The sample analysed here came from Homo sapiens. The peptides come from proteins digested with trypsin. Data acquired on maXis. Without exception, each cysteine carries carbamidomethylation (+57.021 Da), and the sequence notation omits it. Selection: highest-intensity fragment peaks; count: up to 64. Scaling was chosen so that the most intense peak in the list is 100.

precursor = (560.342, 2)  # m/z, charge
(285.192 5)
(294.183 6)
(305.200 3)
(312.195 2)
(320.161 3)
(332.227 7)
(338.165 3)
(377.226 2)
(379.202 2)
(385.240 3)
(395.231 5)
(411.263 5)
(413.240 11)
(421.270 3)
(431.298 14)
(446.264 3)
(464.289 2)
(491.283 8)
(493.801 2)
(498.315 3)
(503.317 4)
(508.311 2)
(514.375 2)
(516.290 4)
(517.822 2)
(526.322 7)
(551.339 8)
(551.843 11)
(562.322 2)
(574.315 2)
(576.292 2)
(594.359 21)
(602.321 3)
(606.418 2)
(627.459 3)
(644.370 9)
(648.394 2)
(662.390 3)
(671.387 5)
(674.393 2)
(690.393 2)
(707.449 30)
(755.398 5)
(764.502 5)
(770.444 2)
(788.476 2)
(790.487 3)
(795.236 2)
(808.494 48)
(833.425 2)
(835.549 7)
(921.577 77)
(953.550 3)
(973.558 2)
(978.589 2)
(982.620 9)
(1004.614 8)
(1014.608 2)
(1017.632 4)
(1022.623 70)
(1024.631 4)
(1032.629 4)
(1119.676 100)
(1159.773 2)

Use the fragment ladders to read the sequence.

The precursor ion (m/z 560.342, charge 2+) has a neutral mass of 1118.669 Da.

The y series goes from the C-terminus, and its starting value is water plus a proton (19.018):
y? 332.227: +313.209 = a gap that this step does not resolve
y? 431.298: +99.071 = V
y? 594.359: +163.061 = Y
y? 707.449: +113.090 = L/I
y? 808.494: +101.045 = T
y? 921.577: +113.083 = L/I
y? 1022.623: +101.046 = T
MH+ - last y ion: 97.05 = P

b series from the N-terminal end, starting value H+ (1.007):
b? 312.195: +311.188 = a gap that this step does not resolve
b? 413.240: +101.045 = T
b? 526.322: +113.082 = L/I
b? 973.558: +447.236 = a gap that this step does not resolve
What remains between the final b ion and the whole peptide (MH+, less water)? 128.11 = K

The complement of y 332.227 lies 185.10 from b 973.558: possibly G + K (order not shown)

What the steps support is PTLTLYV[185.10]K; they leave the rest open. L stands for leucine or isoleucine, which have the same mass.

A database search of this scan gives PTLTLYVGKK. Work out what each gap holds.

- GK: calculated 185.116, observed 185.10
Its calculated mass is 1118.670 Da, and the precursor gives 1118.669.

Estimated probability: 99%
Interpreted peaks: parent 1119.676, y8 921.577, y9 1022.623, y7 808.494, y6 707.449, y5 594.359, y4 431.298, b4 413.240, y9-H2O 1004.614, internal-LTLY 491.283, parent-H2O(2+) 551.339, y3 332.227, b5 526.322, b3-H2O 294.183, internal-VGK 285.192, b4-H2O 395.231, b6-H2O 671.387, y7-H2O 790.487, internal-YVG 320.161, b3 312.195, b5-H2O 508.311, b7-H2O 770.444, b9 973.558